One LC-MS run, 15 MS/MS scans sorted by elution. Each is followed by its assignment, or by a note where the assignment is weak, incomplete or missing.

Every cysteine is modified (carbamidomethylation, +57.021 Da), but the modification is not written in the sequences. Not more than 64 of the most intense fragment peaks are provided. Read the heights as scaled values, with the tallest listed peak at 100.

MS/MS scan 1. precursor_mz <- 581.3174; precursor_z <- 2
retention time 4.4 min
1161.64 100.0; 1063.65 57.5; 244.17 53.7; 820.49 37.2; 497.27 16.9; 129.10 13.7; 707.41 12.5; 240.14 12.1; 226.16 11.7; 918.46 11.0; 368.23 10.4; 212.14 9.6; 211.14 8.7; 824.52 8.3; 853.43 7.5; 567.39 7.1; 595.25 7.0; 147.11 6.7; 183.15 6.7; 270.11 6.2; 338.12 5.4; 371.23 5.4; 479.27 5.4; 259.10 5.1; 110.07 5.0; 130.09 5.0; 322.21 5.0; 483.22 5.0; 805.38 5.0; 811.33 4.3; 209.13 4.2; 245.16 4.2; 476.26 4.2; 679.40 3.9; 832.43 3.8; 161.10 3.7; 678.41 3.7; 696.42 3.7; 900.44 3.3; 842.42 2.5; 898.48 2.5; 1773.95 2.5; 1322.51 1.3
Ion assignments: 129.10 is y1-H2O | 130.09 is y1-NH3 | 147.11 is y1 | 183.15 is internal-PL-CO | 211.14 is internal-PL | 226.16 is y2-H2O | 240.14 is b3-H3PO4 | 244.17 is y2 | 338.12 is b3 | 368.23 is b4-H3PO4 | 497.27 is b5-H3PO4 | 567.39 is y5 | 595.25 is b5 | 678.41 is y6-H2O | 679.40 is y6-NH3 | 696.42 is y6 | 707.41 is b7-H3PO4 | 805.38 is b7 | 820.49 is b8-H3PO4 | 824.52 is y7 | 918.46 is b8
Proposed peptide: S[+79.9663]GIKEPLIPK
Confidence: confident, 99%
Calculated mass: 1160.6206 Da
Precursor neutral mass: 1160.620 Da
Order taken from the database: S1-I3, P6-L7

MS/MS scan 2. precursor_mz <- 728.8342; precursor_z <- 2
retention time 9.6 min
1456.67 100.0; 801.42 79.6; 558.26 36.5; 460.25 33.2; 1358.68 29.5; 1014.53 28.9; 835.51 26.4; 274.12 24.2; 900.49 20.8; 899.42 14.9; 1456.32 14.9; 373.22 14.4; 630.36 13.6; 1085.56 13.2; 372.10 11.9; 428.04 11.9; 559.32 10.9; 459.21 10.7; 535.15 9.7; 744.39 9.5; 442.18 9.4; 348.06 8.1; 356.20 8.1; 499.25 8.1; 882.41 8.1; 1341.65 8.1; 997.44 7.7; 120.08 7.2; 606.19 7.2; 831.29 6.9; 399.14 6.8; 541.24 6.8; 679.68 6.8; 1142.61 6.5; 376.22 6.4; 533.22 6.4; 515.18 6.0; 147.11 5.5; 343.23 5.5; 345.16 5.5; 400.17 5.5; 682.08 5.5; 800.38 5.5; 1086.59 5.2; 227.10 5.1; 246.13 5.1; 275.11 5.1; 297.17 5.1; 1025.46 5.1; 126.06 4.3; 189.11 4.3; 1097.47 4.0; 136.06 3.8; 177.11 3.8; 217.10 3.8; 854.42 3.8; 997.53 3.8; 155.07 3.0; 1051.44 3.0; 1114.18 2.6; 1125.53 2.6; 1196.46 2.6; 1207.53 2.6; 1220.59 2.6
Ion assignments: 120.08 is immonium F | 217.10 is b2-H3PO4 | 274.12 is b3-H3PO4 | 345.16 is b4-H3PO4 | 356.20 is y3-NH3 | 372.10 is b3 | 373.22 is y3 | 460.25 is y4 | 558.26 is b6-H3PO4 | 559.32 is y5 | 630.36 is y6 | 744.39 is y7 | 800.38 is b9-H3PO4 | 801.42 is y8 | 899.42 is b10-H3PO4 | 900.49 is y9 | 1014.53 is y10 | 1085.56 is y11 | 1142.61 is y12
Proposed peptide: S[+79.9663]FGANVGNAVSPTR
Confidence: confident, 99%
Calculated mass: 1455.6508 Da
Precursor neutral mass: 1455.654 Da
Order taken from the database: S1-F2, P12-R14

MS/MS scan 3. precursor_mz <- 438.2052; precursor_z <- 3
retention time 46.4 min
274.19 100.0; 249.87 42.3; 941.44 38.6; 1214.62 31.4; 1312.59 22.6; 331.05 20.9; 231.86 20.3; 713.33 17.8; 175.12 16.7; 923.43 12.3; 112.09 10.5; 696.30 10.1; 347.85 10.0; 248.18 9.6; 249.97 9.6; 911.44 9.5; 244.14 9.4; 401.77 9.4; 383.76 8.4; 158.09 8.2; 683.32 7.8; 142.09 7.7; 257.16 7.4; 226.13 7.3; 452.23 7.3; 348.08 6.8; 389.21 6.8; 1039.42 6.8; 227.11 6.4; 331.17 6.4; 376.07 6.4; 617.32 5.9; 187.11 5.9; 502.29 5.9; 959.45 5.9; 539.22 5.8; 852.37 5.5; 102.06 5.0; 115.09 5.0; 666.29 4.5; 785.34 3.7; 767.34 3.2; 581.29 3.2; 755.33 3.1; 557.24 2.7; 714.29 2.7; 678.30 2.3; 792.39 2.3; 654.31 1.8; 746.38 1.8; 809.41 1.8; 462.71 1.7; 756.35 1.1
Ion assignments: 102.06 is immonium E | 112.09 is immonium R-NH3 | 158.09 is y1-NH3 | 175.12 is y1 | 226.13 is b2-H3PO4 | 257.16 is y2-NH3 | 274.19 is y2 | 389.21 is y3 | 502.29 is y4 | 617.32 is y5 | 713.33 is b6-H3PO4 | 746.38 is y6 | 941.44 is b8-H3PO4 | 1039.42 is b8 | 1312.59 is prec
Proposed peptide: RS[+79.9663]SREDLDVR
Confidence: possible, 55%
Next best: RSS[+79.9663]REDLDVR (possible, 45%)
Precursor neutral mass: 1311.594 Da

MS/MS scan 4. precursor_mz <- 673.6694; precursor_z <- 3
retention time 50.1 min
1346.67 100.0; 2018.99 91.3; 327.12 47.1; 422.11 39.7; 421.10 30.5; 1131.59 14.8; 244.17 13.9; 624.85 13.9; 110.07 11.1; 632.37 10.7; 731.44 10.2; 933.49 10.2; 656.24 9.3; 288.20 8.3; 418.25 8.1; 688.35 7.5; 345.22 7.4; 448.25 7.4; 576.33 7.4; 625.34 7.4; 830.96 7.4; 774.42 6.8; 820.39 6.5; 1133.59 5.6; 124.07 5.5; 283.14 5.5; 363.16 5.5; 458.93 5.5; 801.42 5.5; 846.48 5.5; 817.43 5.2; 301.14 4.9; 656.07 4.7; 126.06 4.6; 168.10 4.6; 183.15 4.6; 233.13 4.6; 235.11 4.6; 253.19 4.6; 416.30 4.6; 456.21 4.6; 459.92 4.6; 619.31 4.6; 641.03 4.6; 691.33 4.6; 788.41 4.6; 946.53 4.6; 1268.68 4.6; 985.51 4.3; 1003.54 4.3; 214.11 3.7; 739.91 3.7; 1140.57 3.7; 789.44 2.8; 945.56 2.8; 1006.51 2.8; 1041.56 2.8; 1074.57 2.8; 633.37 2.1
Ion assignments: 110.07 is immonium H | 233.13 is a2 | 416.30 is y3 | 632.37 is y5 | 731.44 is y6 | 739.91 is y13^2+ | 774.42 is y14-H3PO4^2+ | 830.96 is y15-H3PO4^2+ | 846.48 is y7 | 1074.57 is y9 | 1131.59 is y10 | 1268.68 is y11 | 2018.99 is prec
Proposed peptide: YPLS[+79.9663]PLHGEVDVSEIRK
Confidence: probable, 90%
Calculated mass: 2017.9874 Da
Precursor neutral mass: 2017.986 Da
Order taken from the database: Y1-S4, P5-L6, E9-V10, S13-E14, I15-K17

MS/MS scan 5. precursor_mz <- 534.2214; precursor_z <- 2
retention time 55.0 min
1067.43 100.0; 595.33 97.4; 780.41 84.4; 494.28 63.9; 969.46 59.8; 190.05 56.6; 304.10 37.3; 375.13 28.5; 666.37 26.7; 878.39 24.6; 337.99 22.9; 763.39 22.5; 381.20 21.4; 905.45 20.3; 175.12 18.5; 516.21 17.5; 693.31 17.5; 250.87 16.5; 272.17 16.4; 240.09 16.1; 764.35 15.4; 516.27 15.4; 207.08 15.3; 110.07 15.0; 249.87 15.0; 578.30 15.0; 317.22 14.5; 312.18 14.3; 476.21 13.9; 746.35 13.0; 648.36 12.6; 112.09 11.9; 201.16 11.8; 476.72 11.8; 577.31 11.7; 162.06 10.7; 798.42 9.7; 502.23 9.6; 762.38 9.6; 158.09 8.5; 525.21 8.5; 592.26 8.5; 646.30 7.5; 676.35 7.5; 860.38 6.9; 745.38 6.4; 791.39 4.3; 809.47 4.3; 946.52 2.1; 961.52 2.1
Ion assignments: 110.07 is immonium H | 112.09 is immonium R-NH3 | 158.09 is y1-NH3 | 162.06 is a1 | 175.12 is y1 | 190.05 is b1 | 304.10 is b2 | 312.18 is y2 | 375.13 is b3 | 381.20 is y3-H3PO4 | 494.28 is y4-H3PO4 | 525.21 is prec-H2O^2+ | 592.26 is y4 | 595.33 is y5-H3PO4 | 666.37 is y6-H3PO4 | 693.31 is y5 | 764.35 is y6 | 780.41 is y7-H3PO4 | 860.38 is y7-H2O | 878.39 is y7 | 1067.43 is prec
Proposed peptide: [+42.0106]-M[+15.9949]NATLS[+79.9663]HR
Confidence: confident, 99%
Calculated mass: 1066.4267 Da
Precursor neutral mass: 1066.428 Da
Order taken from the database: L5-S6

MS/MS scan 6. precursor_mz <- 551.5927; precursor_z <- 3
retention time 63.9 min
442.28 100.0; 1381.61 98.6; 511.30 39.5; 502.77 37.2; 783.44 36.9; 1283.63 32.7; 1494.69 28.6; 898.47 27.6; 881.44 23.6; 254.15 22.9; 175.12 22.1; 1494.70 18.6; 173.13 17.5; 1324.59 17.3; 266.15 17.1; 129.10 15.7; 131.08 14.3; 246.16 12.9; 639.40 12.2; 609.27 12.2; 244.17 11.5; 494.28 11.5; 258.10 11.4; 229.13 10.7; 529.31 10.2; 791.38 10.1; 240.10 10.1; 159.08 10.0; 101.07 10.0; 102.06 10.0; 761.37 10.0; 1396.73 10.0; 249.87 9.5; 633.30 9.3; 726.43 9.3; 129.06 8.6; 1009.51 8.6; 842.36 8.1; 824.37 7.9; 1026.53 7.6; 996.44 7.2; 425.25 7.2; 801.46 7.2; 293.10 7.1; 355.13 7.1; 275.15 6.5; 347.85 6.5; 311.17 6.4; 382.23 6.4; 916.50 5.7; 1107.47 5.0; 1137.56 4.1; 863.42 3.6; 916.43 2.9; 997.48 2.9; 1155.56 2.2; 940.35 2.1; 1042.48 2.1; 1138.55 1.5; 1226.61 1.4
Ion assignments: 102.06 is immonium E | 131.08 is a2 | 159.08 is b2 | 175.12 is y1 | 229.13 is y2-NH3 | 244.17 is a3 | 246.16 is y2 | 254.15 is b3-H2O | 311.17 is b4-H2O | 425.25 is y4-NH3 | 442.28 is y4 | 511.30 is y5-H3PO4 | 609.27 is y5 | 639.40 is y6-H3PO4 | 726.43 is y7-H3PO4 | 783.44 is y8-H3PO4 | 791.38 is y15^2+ | 863.42 is y8-H2O | 881.44 is y8 | 898.47 is y9-H3PO4 | 996.44 is y9 | 1026.53 is y10-H3PO4 | 1107.47 is y10-NH3 | 1155.56 is y11-H3PO4 | 1226.61 is y12-H3PO4 | 1283.63 is y13-H3PO4 | 1324.59 is y12 | 1381.61 is y13 | 1396.73 is y14-H3PO4 | 1494.70 is y14
Proposed peptide: ASLGAEQDGSKS[+79.9663]PVAR
Confidence: confident, 98%
Calculated mass: 1651.7567 Da
Precursor neutral mass: 1651.756 Da
Order taken from the database: A5-Q7, G9-K11, P13-V14

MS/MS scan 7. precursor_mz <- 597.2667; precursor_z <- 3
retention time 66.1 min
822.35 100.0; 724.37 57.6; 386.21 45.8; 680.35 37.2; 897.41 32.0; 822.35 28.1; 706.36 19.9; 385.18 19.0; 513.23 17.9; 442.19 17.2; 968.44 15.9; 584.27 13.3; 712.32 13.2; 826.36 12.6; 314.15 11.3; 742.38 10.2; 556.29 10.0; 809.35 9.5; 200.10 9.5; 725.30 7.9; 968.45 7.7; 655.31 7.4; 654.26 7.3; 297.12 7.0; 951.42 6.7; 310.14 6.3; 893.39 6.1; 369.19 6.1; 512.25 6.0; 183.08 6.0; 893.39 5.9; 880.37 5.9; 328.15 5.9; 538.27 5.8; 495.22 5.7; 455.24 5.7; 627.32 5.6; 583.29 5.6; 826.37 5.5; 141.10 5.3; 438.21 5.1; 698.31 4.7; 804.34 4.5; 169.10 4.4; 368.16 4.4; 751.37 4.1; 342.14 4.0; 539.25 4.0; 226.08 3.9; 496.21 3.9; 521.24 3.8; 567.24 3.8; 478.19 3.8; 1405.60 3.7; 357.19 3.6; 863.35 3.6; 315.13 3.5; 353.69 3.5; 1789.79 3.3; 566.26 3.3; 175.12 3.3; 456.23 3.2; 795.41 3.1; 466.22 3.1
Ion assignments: 141.10 is internal-AP-CO | 169.10 is internal-AP | 175.12 is y1 | 183.08 is b2-NH3 | 200.10 is b2 | 297.12 is b3-NH3 | 310.14 is internal-PTE-H2O | 314.15 is b3 | 328.15 is internal-PTE | 357.19 is a4 | 368.16 is b4-NH3 | 369.19 is y4-NH3 | 385.18 is b4 | 386.21 is y4 | 442.19 is internal-PTEN | 455.24 is y5-H3PO4 | 513.23 is internal-PTENA | 556.29 is y6-H3PO4 | 566.26 is b6-NH3 | 583.29 is b6 | 584.27 is internal-PTENAA | 627.32 is y7-H3PO4 | 654.26 is y6 | 712.32 is b7 | 724.37 is y8-H3PO4 | 725.30 is y7 | 795.41 is y9-H3PO4 | 804.34 is y8-H2O | 809.35 is b8-NH3 | 822.35 is y8 | 826.37 is b8 | 880.37 is b9-NH3 | 893.39 is y9 | 897.41 is b9 | 951.42 is b10-NH3 | 968.44 is b10 | 1405.60 is y14 | 1789.79 is prec
Proposed peptide: AQNAPTENAAPATS[+79.9663]PGGR
Confidence: probable, 95%
Calculated mass: 1788.7792 Da
Precursor neutral mass: 1788.778 Da
Order taken from the database: A1-Q2, P5-T6, T13-S14, P15-G17

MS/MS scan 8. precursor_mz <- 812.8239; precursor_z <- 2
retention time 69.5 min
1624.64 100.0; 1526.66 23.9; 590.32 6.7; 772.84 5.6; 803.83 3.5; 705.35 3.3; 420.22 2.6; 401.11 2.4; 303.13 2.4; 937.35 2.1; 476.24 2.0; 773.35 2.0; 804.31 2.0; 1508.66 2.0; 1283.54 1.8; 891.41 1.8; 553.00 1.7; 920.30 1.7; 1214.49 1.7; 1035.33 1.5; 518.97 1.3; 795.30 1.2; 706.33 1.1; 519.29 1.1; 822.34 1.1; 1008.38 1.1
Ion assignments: 420.22 is y4 | 519.29 is y5 | 590.32 is y6 | 705.35 is y7 | 804.31 is prec-NH3^2+ | 891.41 is y9 | 920.30 is b7 | 937.35 is b8-H3PO4 | 1008.38 is b9-H3PO4 | 1035.33 is b8 | 1214.49 is y11 | 1283.54 is y12-H3PO4 | 1624.64 is prec
Proposed peptide: SRS[+79.9663]YCADDAVGTSR
Confidence: likely, 65%
Next best: S[+79.9663]RSYCADDAVGTSR (unlikely, 30%)
Precursor neutral mass: 1623.633 Da

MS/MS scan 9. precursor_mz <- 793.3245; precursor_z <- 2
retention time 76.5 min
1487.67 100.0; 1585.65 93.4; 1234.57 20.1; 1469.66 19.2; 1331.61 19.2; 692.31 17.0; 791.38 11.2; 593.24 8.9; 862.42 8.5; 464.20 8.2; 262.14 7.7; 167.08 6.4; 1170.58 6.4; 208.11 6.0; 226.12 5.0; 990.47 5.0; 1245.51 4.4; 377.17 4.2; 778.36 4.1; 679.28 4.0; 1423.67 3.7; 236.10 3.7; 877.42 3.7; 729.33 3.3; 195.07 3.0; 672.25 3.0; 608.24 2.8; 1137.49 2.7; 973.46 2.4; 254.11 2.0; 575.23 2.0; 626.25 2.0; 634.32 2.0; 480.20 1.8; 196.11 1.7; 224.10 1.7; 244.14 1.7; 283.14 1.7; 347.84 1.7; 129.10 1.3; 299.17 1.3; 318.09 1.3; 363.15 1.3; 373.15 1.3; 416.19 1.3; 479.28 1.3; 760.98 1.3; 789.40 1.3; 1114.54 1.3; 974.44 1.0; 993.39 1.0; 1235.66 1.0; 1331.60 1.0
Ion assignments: 129.10 is y1-H2O | 254.11 is b3-H3PO4 | 262.14 is y2 | 318.09 is internal-SDD | 373.15 is internal-PM[+15.9949]Q | 377.17 is y3 | 464.20 is y4 | 575.23 is y5-H2O | 593.24 is y5 | 626.25 is b6-H3PO4 | 692.31 is y6 | 791.38 is y7 | 862.42 is y8 | 973.46 is y9-NH3 | 990.47 is y9 | 1137.49 is y10 | 1234.57 is y11 | 1331.61 is y12 | 1585.65 is prec
Proposed peptide: SS[+79.9663]PPM[+15.9949]QAVVESDDK
Confidence: likely, 65%
Next best: S[+79.9663]SPPM[+15.9949]QAVVESDDK (unlikely, 30%)
Precursor neutral mass: 1584.634 Da

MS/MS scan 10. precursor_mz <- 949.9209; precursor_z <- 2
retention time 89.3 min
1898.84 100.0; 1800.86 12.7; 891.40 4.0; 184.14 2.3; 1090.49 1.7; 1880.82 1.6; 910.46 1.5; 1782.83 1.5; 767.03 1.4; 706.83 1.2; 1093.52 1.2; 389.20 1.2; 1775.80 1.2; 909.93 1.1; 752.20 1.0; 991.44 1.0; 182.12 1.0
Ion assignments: 389.20 is y4 | 706.83 is b14-H3PO4^2+ | 891.40 is b9 | 910.46 is y9-H3PO4 | 991.44 is y9-NH3 | 1090.49 is b11 | 1775.80 is b17-H2O | 1898.84 is prec
Proposed peptide: SRPSGGFSDQAPRS[+79.9663]PVSS
Confidence: possible, 60%
Next best: something else (possible, 40%)
Precursor neutral mass: 1897.827 Da

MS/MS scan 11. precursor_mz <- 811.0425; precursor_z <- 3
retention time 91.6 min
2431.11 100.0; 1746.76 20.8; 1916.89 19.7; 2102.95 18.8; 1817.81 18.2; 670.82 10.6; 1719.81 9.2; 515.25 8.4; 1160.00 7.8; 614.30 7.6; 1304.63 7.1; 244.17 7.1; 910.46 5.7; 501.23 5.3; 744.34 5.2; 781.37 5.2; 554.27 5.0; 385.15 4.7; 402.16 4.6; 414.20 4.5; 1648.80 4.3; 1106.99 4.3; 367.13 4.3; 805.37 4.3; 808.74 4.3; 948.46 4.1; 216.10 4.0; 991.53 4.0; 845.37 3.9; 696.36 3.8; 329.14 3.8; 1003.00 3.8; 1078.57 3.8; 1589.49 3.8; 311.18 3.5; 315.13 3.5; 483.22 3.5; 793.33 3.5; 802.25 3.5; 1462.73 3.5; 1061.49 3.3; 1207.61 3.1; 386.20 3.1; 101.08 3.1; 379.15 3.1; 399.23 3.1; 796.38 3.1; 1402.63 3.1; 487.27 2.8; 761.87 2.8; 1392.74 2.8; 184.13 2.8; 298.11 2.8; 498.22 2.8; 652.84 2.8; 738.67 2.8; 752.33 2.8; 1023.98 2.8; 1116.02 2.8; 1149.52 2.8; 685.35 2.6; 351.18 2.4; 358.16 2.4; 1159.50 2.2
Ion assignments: 216.10 is internal-SQ | 244.17 is y2 | 315.13 is internal-QGE | 386.20 is b4 | 498.22 is b5-NH3 | 515.25 is b5 | 614.30 is b6 | 652.84 is y12-H3PO4^2+ | 685.35 is b7 | 696.36 is y13-H3PO4^2+ | 781.37 is b16-NH3^2+ | 796.38 is y15-H3PO4^2+ | 805.37 is prec-NH3^3+ | 845.37 is y15^2+ | 991.53 is y9-H3PO4 | 1003.00 is y20-H3PO4^2+ | 1078.57 is y10-H3PO4 | 1106.99 is y21-H2O^2+ | 1116.02 is y21^2+ | 1159.50 is y22^2+ | 1207.61 is y11-H3PO4 | 1402.63 is y12 | 1462.73 is y14-H3PO4 | 1648.80 is y16-H3PO4 | 1719.81 is y17-H3PO4 | 1746.76 is y16 | 1817.81 is y17 | 1916.89 is y18 | 2102.95 is y20 | 2431.11 is prec
Proposed peptide: ISQGEVAGEASPESHVENKAS[+79.9663]PK
Confidence: probable, 95%
Calculated mass: 2430.1064 Da
Precursor neutral mass: 2430.106 Da
Order taken from the database: E9-S11, P12-S21, P22-K23

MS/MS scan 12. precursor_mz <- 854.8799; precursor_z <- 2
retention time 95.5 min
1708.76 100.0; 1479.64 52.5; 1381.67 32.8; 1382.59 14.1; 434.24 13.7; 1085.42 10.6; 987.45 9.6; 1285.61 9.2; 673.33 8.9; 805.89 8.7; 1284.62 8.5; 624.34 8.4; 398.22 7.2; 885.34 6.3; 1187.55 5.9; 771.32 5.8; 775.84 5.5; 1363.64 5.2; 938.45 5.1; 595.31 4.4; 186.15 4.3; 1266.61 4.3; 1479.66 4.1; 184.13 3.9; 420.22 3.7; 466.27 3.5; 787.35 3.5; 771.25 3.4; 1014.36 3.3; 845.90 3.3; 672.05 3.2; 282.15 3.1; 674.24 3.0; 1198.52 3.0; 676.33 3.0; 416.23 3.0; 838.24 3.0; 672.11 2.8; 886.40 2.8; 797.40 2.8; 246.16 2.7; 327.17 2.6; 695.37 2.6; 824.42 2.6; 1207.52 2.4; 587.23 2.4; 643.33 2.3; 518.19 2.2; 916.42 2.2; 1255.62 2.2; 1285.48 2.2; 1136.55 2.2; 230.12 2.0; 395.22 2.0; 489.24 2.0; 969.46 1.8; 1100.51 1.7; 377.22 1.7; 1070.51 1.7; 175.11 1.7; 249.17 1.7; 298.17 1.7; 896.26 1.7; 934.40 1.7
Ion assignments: 230.12 is b3 | 246.16 is y2 | 327.17 is b4 | 420.22 is y4 | 466.27 is internal-PPSIA | 489.24 is y5-H3PO4 | 587.23 is y5 | 595.31 is internal-PPSIAE | 624.34 is b7 | 673.33 is y7-H3PO4 | 674.24 is y6 | 695.37 is b8 | 775.84 is y15^2+ | 805.89 is prec-H3PO4^2+ | 824.42 is b9 | 885.34 is y8 | 916.42 is y9-H3PO4 | 938.45 is b10 | 987.45 is y10-H3PO4 | 1085.42 is y10 | 1187.55 is y12-H3PO4 | 1198.52 is y11 | 1284.62 is y13-H3PO4 | 1381.67 is y14-H3PO4 | 1382.59 is y13 | 1479.64 is y14 | 1708.76 is prec
Proposed peptide: SAAPPSIAENPSS[+79.9663]SSAR
Confidence: likely, 75%
Next best: SAAPPSIAENPS[+79.9663]SSSAR (unlikely, 10%); SAAPPSIAENPSSSS[+79.9663]AR (unlikely, 5%)
Precursor neutral mass: 1707.745 Da

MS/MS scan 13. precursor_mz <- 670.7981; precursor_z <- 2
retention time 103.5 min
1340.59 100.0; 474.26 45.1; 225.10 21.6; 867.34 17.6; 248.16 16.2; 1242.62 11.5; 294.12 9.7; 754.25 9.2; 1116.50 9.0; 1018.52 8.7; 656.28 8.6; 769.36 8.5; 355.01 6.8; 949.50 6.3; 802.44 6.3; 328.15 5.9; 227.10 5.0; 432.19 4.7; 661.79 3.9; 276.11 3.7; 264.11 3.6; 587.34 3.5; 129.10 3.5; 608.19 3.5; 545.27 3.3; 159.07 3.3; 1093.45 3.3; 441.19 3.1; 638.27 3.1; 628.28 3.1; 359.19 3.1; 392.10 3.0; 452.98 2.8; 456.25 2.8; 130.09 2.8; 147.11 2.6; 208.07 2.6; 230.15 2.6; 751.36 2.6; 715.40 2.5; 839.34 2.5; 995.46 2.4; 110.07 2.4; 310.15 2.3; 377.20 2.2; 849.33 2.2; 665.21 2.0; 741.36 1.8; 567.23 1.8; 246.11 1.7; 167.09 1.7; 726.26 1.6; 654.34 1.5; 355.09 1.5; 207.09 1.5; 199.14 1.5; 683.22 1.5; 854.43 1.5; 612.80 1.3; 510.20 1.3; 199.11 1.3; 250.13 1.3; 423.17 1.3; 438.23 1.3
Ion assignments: 110.07 is immonium H | 129.10 is y1-H2O | 130.09 is y1-NH3 | 147.11 is y1 | 199.11 is internal-PE-CO | 207.09 is b2-H2O | 225.10 is b2 | 227.10 is internal-PE | 230.15 is y2-H2O | 248.16 is y2 | 294.12 is b3-H3PO4 | 328.15 is internal-PET | 359.19 is y3-H2O | 377.20 is y3 | 392.10 is b3 | 441.19 is b4-H3PO4 | 456.25 is y4-H2O | 474.26 is y4 | 587.34 is y5 | 608.19 is b5-H2O | 656.28 is b7-H3PO4 | 661.79 is prec-H2O^2+ | 665.21 is b6-H2O | 683.22 is b6 | 715.40 is y7 | 726.26 is a7 | 754.25 is b7 | 769.36 is b8-H3PO4 | 802.44 is y8 | 839.34 is a8 | 849.33 is b8-H2O | 867.34 is b8 | 949.50 is y9 | 995.46 is b10-H3PO4 | 1018.52 is y10-H3PO4 | 1093.45 is b10 | 1116.50 is y10 | 1340.59 is prec
Proposed peptide: SHS[+79.9663]FSGAIPETK
Confidence: confident, 99%
Calculated mass: 1339.5809 Da
Precursor neutral mass: 1339.582 Da
Order taken from the database: S1-H2

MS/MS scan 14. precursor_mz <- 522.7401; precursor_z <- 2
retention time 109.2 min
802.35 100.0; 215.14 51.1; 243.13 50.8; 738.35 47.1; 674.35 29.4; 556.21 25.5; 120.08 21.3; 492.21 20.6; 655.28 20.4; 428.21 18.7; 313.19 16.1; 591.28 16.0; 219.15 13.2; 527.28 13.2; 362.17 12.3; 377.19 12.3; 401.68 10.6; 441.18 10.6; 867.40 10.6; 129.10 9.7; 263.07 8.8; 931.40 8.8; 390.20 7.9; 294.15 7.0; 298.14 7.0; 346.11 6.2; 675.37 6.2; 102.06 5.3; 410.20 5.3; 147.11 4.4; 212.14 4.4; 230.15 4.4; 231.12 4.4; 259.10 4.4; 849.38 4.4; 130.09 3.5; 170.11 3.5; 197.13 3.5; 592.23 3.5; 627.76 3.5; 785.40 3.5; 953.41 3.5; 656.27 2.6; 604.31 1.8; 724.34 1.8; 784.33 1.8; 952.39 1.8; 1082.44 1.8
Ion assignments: 120.08 is immonium F | 129.10 is y1-H2O | 147.11 is y1 | 215.14 is a2 | 230.15 is y2-CH4SO | 243.13 is b2 | 263.07 is internal-DM[+15.9949] | 294.15 is y2 | 362.17 is internal-FVD | 377.19 is y3-CH4SO | 390.20 is b3 | 401.68 is y6^2+ | 441.18 is y3 | 492.21 is y4-CH4SO | 556.21 is y4 | 591.28 is y5-CH4SO | 604.31 is b5 | 655.28 is y5 | 738.35 is y6-CH4SO | 784.33 is y6-H2O | 802.35 is y6 | 931.40 is y7
Proposed peptide: LEFVDM[+15.9949]M[+15.9949]K
Confidence: confident, 99%
Calculated mass: 1043.4668 Da
Precursor neutral mass: 1043.466 Da
Order taken from the database: none

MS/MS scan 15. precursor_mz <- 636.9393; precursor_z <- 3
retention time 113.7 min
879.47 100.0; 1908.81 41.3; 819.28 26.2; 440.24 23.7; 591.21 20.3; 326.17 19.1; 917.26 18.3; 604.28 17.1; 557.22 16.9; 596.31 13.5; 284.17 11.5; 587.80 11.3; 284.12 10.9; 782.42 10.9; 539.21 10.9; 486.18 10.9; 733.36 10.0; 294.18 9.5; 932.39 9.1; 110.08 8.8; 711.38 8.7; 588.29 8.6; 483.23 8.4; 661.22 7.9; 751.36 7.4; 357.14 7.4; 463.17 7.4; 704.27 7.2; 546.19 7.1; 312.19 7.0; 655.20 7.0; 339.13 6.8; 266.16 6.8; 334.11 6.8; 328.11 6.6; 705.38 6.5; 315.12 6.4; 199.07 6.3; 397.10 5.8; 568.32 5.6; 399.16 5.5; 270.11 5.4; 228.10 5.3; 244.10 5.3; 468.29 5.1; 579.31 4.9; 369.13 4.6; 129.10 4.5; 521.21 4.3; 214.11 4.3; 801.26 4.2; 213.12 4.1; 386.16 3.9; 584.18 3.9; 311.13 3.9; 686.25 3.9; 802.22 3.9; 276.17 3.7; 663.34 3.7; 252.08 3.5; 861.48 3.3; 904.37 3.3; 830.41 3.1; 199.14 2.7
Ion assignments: 129.10 is y1-H2O | 228.10 is b3-H3PO4 | 244.10 is internal-DQ | 284.12 is internal-PAD | 284.17 is y2 | 326.17 is internal-DIP | 334.11 is internal-AM[+15.9949]D | 357.14 is b4-H3PO4 | 440.24 is y8^2+ | 468.29 is y4 | 486.18 is b5-H3PO4 | 557.22 is b6-H3PO4 | 604.28 is prec-H3PO4^3+ | 655.20 is b6 | 711.38 is y6 | 782.42 is y7 | 802.22 is b7 | 819.28 is b8-H3PO4 | 879.47 is y8 | 917.26 is b8 | 1908.81 is prec
Proposed peptide: T[+79.9663]GSEEAM[+15.9949]DIPADQALHK
Confidence: possible, 50%
Next best: TGS[+79.9663]EEAM[+15.9949]DIPADQALHK (possible, 50%)
Precursor neutral mass: 1907.796 Da

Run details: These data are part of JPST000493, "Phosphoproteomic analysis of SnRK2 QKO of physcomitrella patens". The digestion used trypsin. Instrument | TripleTOF 5600.